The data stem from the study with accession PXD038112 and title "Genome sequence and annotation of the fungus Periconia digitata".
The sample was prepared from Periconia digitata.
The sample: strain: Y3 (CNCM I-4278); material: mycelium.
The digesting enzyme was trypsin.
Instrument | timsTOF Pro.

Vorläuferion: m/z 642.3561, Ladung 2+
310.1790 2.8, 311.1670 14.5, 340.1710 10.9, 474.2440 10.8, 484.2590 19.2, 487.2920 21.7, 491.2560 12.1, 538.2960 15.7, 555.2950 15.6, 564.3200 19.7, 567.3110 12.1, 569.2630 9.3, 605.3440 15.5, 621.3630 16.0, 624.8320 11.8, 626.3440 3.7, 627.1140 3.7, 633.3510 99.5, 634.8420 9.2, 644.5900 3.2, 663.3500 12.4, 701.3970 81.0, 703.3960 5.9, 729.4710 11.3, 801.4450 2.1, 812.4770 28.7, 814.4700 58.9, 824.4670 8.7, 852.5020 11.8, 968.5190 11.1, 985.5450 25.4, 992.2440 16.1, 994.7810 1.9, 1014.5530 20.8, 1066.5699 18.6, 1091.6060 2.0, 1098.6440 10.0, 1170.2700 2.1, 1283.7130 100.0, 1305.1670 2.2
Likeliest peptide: QGLGNLPIC[Carbamidomethyl]IAK, 0.99
Modified residues: carbamidomethylation on C9; Calculated mass: 1282.7067 Da; Mass error: -7.1 ppm; Explained intensity: 63%; Backbone bonds with an ion: 6 of 11; From protein: C-1-tetrahydrofolate synthase, cytoplasmic (PDIGIT_LOCUS15398, A0A9W4UXH0); Neutral mass: 1282.698 Da; Order taken from the database: Q1-G2, G4-N5, P7-I8, C9-I10, A11-K12
Assigned peaks: 474.2440: y4-NH3, 484.2590: int LPIC[Carbamidomethyl], 491.2560: y4, 555.2950: int PIC[Carbamidomethyl]IA, 633.3510: precursor-H2O++, 663.3500: b7-NH3, 701.3970: y6, 814.4700: y7, 968.5190: y9-NH3, 985.5450: y9, 1066.5699: b10, 1098.6440: y10, 1283.7130: precursor